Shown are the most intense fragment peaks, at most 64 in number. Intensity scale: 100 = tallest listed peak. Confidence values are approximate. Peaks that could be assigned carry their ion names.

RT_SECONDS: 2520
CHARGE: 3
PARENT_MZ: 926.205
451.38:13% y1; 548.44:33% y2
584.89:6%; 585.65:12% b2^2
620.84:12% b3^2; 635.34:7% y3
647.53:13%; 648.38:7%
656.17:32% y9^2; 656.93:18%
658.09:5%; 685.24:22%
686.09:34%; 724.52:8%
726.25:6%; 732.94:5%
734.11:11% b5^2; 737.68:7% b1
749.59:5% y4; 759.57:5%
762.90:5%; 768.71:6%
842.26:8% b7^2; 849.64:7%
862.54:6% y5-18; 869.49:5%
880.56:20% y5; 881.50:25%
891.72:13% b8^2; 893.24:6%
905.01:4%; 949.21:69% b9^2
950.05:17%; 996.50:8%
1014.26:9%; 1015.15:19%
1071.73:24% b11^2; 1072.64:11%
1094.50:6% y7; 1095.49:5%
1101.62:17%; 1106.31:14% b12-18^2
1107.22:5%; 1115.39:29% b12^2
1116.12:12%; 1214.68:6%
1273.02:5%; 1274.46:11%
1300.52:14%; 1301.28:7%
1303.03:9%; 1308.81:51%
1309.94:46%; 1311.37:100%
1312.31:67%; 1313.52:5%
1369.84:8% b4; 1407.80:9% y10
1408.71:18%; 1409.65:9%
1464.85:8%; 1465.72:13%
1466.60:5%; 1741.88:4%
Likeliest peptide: (+304.21)-K(+304.21)K(+304.21)AEPSEVDMNSPK(+304.21)
Estimated confidence: firm, 99%
Close rivals: none
Elemental formula: C97[13C]28H210N22[15N]8O36S | Calculated monoisotopic mass: 2775.5947 Da | Intensity explained: 33% | Taxon: Homo sapiens

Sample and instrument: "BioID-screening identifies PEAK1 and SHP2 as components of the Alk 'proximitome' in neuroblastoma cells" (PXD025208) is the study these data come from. Species: Homo sapiens. enzyme=trypsin. The instrument was Orbitrap Fusion Lumos, and the fragmentation method was CID. Fragments were measured at unit resolution, so match them within 0.5 m/z.